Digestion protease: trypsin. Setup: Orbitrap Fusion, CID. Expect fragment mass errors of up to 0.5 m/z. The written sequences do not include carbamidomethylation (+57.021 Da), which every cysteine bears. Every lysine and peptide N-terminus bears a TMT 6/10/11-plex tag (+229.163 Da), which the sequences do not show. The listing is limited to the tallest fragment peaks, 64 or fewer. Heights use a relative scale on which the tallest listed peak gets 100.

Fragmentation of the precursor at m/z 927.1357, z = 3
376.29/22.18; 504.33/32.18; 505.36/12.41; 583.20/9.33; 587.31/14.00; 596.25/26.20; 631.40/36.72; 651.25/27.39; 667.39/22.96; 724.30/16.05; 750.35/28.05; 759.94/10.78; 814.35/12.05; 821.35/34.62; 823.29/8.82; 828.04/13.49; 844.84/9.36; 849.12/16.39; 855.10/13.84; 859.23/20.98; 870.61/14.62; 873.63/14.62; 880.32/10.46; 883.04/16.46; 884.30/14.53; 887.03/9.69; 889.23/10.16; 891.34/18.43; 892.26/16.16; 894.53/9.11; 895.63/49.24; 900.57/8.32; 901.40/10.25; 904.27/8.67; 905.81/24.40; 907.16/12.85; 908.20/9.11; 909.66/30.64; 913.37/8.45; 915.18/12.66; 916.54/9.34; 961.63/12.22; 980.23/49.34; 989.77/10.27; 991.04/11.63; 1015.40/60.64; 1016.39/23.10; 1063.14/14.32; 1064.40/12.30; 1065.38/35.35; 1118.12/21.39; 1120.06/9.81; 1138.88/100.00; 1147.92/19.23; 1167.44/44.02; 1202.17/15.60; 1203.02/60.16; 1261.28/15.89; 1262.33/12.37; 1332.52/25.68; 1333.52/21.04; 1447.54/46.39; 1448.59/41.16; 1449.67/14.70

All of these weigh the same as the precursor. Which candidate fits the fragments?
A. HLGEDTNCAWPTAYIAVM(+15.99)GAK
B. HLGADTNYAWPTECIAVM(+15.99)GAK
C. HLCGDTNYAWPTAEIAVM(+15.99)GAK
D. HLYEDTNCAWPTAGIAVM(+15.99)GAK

C (HLCGDTNYAWPTAEIAVM(+15.99)GAK). Totals of matched b and y ions: 12 for A, 11 for B, 22 for C and 20 for D.

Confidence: 99%
Fragment annotation:
b18++: 1138.88
b16++: 1015.40
b20++: 1203.02
b15++: 980.23
b10: 1447.54
b19++: 1167.44
b10 isotope: 1448.59
b9++: 631.40
b17++: 1065.38
y6: 821.35
y3: 504.33
y5: 750.35
y4: 651.25
y11: 1332.52
y1: 376.29
y11 isotope: 1333.52
b10++: 724.30
y3 isotope: 505.36
b12-H2O++: 814.35
y12++: 759.94
b12++: 823.29
b6: 913.37